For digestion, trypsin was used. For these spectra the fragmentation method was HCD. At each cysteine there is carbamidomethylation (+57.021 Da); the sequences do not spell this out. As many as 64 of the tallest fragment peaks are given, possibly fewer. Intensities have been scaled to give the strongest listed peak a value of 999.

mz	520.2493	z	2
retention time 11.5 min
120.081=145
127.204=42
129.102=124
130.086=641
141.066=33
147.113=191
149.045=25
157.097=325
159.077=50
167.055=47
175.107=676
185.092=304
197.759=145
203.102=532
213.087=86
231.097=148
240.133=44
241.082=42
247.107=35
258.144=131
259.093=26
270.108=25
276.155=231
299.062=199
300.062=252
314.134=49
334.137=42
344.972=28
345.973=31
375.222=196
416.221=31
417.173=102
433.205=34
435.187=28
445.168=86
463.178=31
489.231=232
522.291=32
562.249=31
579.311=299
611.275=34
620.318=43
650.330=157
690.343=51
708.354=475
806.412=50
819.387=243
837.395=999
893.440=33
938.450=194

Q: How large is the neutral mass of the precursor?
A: Evaluating 2 × (m/z − 1.00728) gives 1038.484 Da.

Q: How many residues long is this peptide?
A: 9 residues.

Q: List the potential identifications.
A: TTEEGFVEK [99%]

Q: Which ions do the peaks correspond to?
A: 837.395 = y7; 175.107 = a2; 130.086 = y1-NH3; 203.102 = b2; 708.354 = y6; 185.092 = b2-H2O; 579.311 = y5; 819.387 = y7-H2O; 276.155 = y2; 375.222 = y3; 938.450 = y8; 147.113 = y1; 231.097 = int(TE); 120.081 = F immonium; 258.144 = y2-H2O; 129.102 = y1-H2O; 213.087 = int(TE-H2O); 690.343 = y6-H2O; 314.134 = b3-H2O; 241.082 = int(EE-H2O); 334.137 = int(EGF); 433.205 = int(EGFV); 522.291 = y4; 463.178 = int(EEGF); 259.093 = int(EE)

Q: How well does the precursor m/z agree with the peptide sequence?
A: Theoretical m/z = 520.2508, thus error = -2.8 ppm.